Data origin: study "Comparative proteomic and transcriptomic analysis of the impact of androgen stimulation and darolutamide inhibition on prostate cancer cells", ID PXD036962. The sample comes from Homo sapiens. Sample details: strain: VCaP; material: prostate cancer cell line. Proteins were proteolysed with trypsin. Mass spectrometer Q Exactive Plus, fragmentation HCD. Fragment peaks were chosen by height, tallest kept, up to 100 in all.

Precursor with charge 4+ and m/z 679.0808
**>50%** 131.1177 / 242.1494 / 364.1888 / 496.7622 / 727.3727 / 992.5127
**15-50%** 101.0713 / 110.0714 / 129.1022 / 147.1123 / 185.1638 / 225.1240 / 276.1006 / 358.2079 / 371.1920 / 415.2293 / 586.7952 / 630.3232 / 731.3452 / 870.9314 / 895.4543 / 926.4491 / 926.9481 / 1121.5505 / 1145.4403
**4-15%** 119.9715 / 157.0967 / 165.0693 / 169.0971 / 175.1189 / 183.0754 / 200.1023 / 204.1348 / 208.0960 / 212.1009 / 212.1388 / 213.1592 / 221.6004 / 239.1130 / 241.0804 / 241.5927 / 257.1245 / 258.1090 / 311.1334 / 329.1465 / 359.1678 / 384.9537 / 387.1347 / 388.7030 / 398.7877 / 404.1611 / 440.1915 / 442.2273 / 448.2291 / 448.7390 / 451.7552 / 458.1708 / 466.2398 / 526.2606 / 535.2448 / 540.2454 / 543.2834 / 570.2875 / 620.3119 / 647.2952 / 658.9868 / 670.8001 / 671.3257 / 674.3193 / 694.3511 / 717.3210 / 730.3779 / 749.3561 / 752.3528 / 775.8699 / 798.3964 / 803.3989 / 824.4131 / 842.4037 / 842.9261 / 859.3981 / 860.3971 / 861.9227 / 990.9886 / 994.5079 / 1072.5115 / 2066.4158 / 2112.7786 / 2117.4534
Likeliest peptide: LQEAQM[Oxidation]QQGPEAHKEPPAPSQGPGGK, probability 99%
PTMs: oxidation on M6
Elemental formula: C114H181N35O40S
Error: +0.6 ppm
Matched intensity: 60%
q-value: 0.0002
Order taken from the database: L1-Q2, G9-K14, P17-A18, P23-G24
Fragment annotation: 727.3727 [y8+], 992.5127 [y11+], 242.1494 [b2+], 496.7622 [y11++], 364.1888 [y8++], 630.3232 [y7+], 870.9314 [y18++], 225.1240 [b2-NH3+], 415.2293 [y5+], 129.1022 [y1-H2O+], 371.1920 [b3+], 895.4543 [y10+], 101.0713 [immonium Q], 926.9481 [y19-NH3++ 13C], 276.1006 [int QM[Oxidation]], 110.0714 [immonium H], 1121.5505 [y12+], 926.4491 [y19-NH3++], 147.1123 [y1+], 358.2079 [y4+], 448.2291 [y10++], 200.1023 [int AQ], 404.1611 [int QM[Oxidation]Q], 1072.5115 [y21++], 570.2875 [b5+], 329.1465 [int QEA], 311.1334 [int QEA-H2O], 442.2273 [b4+], 204.1348 [y2+], 258.1090 [int QE], 466.2398 [int EAHK], 861.9227 [y18-H2O++], 526.2606 [y6-NH3+], 717.3210 [b6+], 212.1009 [int GPG], 257.1245 [int QQ], 543.2834 [y6+], 169.0971 [int PA]